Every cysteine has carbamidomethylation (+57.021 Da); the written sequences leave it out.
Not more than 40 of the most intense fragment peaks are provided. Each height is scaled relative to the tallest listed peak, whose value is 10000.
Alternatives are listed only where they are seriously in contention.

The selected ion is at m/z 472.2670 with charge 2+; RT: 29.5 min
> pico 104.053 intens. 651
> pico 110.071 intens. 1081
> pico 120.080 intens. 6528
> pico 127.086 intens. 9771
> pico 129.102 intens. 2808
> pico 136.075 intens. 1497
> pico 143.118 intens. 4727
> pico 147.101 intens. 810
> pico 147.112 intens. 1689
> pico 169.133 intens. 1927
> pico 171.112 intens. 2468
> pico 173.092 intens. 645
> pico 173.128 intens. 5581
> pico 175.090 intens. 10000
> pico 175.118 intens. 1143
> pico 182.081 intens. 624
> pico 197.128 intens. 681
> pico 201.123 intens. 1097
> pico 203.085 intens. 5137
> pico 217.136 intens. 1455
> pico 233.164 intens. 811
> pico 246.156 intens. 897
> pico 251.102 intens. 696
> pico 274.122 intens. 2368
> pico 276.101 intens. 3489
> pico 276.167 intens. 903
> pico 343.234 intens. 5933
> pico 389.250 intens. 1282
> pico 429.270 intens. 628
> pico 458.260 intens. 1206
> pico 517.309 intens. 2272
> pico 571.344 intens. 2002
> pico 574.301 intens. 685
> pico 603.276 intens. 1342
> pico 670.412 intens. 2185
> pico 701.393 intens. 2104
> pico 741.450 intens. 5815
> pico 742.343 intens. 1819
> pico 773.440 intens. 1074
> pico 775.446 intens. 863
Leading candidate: AMAVIDPVK
Assignment confidence: near certain
Elemental formula: C42H74N10O12S
Calculated mass: 942.5208 Da
Error: -1.5 ppm
Cleavages seen: 6 of 8
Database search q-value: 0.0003
From protein: Glutamine--tRNA ligase (glnS, Q8X9H8)
Location: 343-351
Organism: Escherichia coli
What each peak is: 175.090 (a(2)), 343.234 (y(3)), 741.450 (y(7)), 203.085 (b(2)), 129.102 (y(1)-H2O), 274.122 (b(3)), 670.412 (y(6)), 571.344 (y(5)), 147.112 (y(1)), 458.260 (y(4)), 104.053 (immonium M)

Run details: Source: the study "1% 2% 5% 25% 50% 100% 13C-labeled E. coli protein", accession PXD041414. This sample is of Escherichia coli origin. Sample conditions: material: cells; medium: M9 minimal medium with glucose; extract: TCA-acetone protein extract, FASP tryptic digest; treatment: 13C-glucose labelling; dose: 5% 13C atom abundance. The protein sample was treated with trypsin for digestion. MS instrument: Orbitrap Fusion | fragmentation: HCD.